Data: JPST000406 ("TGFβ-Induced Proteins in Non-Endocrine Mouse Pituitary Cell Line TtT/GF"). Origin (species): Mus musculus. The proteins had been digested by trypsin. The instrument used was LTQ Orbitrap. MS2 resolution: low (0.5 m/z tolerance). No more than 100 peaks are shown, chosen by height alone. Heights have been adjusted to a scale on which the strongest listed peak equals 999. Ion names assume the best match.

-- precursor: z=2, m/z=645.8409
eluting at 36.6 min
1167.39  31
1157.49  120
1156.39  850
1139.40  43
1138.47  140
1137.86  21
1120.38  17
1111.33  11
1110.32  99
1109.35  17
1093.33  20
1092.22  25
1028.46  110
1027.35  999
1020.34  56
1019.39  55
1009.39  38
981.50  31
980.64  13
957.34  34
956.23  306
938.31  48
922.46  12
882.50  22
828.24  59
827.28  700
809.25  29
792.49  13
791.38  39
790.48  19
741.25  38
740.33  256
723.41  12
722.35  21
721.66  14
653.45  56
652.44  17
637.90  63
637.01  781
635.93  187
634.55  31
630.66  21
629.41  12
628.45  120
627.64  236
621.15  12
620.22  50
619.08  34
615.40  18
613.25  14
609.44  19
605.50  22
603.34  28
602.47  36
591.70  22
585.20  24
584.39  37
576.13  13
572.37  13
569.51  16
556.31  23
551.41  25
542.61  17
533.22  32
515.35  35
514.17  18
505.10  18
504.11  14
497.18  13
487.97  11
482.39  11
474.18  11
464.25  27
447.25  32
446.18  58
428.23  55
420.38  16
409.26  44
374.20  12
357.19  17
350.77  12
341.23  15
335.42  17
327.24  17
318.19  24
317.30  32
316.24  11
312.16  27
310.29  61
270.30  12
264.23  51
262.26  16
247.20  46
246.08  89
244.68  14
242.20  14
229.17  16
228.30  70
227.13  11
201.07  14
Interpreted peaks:
409.26  y3 +VER[+6.0201]
556.31  y4 +F
740.33  y6 +SP
827.28  y7 +S
956.23  y8 +E
1027.35  y9 +A
1156.39  y10 +E
464.25  b4
981.50  b9
1110.32  b10 +E
722.35  y6-18
809.25  y7-18
938.31  y8-18
1009.39  y9-18
1138.47  y10-18
246.08  b2-18
446.18  b4-18
533.22  b5-18
620.22  b6-18
637.01  precursor-18(2+)
723.41  y6-18 isotope
741.25  y6 isotope
828.24  y7 isotope
957.34  y8 isotope
1028.46  y9 isotope
1111.33  b10 isotope
1157.49  y10 isotope
Hits:
  K[+6.0201]EAESSPFVER[+6.0201] | 0.99
PTMs: a heavy SILAC label on K1 and a heavy SILAC label on R11
Precursor error: +1.4 ppm
Intensity explained: 69%
Backbone bonds with an ion: 9 of 10
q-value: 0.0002
Protein: Endoplasmin (Hsp90b1, P08113)
Residues: 547-557
Species: Mus musculus
Precursor neutral mass: 1289.667 Da
Residues whose order the peaks leave open: S6-P7